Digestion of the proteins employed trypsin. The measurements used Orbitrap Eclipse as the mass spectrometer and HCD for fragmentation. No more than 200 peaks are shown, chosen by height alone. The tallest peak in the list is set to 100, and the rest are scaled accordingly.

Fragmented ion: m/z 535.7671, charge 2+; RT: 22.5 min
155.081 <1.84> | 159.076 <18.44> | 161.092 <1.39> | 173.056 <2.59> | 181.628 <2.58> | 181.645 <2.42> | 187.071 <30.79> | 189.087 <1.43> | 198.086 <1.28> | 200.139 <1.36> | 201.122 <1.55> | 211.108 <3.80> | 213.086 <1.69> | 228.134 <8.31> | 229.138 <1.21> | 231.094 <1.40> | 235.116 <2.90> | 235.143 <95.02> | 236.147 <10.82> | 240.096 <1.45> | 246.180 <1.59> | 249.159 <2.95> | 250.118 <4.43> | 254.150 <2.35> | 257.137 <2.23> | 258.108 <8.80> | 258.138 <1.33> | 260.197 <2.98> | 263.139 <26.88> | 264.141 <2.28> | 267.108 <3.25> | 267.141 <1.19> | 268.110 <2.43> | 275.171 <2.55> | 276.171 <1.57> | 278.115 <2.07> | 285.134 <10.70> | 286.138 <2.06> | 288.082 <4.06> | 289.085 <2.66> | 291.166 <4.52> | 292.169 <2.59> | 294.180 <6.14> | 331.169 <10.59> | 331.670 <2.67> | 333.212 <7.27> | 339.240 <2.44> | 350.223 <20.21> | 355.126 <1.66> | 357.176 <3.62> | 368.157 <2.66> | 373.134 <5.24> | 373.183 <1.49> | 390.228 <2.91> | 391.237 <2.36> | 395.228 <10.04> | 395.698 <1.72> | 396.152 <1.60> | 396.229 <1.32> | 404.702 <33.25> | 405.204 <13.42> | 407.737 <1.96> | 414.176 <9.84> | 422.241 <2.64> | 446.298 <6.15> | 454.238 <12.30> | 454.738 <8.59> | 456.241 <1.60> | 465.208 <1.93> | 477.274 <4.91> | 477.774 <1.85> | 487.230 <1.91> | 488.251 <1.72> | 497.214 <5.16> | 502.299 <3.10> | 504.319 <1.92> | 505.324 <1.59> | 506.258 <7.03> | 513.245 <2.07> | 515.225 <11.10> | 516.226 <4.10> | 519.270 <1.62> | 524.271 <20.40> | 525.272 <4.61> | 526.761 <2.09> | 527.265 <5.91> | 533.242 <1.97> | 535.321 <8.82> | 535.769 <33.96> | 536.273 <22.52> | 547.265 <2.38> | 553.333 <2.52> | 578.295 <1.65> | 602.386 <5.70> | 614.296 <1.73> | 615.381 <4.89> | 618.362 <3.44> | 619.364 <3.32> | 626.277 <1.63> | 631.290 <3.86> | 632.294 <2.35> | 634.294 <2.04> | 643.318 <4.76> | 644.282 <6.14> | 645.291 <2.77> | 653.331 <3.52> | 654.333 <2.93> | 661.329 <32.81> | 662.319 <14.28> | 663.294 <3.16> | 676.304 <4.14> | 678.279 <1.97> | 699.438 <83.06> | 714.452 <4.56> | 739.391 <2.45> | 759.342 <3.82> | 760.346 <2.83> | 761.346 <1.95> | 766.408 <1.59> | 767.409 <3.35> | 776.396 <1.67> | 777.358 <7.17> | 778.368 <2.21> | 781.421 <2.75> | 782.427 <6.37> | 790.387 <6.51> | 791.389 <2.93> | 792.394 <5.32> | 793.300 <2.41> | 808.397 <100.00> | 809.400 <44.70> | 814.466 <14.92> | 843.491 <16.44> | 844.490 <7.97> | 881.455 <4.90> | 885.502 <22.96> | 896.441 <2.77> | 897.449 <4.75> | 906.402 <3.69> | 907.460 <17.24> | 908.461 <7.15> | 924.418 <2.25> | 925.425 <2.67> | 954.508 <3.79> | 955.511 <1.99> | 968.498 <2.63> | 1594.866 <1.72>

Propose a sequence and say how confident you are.
YVFHETFK 99%

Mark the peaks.
294.18: y2
395.23: y3
524.27: y4
661.33: y5
331.17: y5++
808.40: y6
404.70: y6++
907.46: y7
454.24: y7++
263.14: b2
547.27: b4
676.30: b5
777.36: b6
924.42: b7
276.17: y2-H2O
506.26: y4-H2O
643.32: y5-H2O
790.39: y6-H2O
395.70: y6-H2O++
759.34: b6-H2O
235.14: a2
519.27: a4
526.76: precursor-H2O++
535.77: precursor++
257.14: int(FH-CO)
267.11: int(HE)
285.13: int(FH)
368.16: int(HET)
414.18: int(FHE)
513.25: int(VFHE)
515.23: int(FHET)
236.15: a2 isotope
264.14: b2 isotope
286.14: int(FH) isotope
331.67: y5++ isotope
396.23: y3 isotope
405.20: y6++ isotope
454.74: y7++ isotope
516.23: int(FHET) isotope
525.27: y4 isotope
536.27: precursor++ isotope
760.35: b6-H2O isotope
761.35: b6-H2O 2nd isotope
778.37: b6 isotope
791.39: y6-H2O isotope
809.40: y6 isotope
908.46: y7 isotope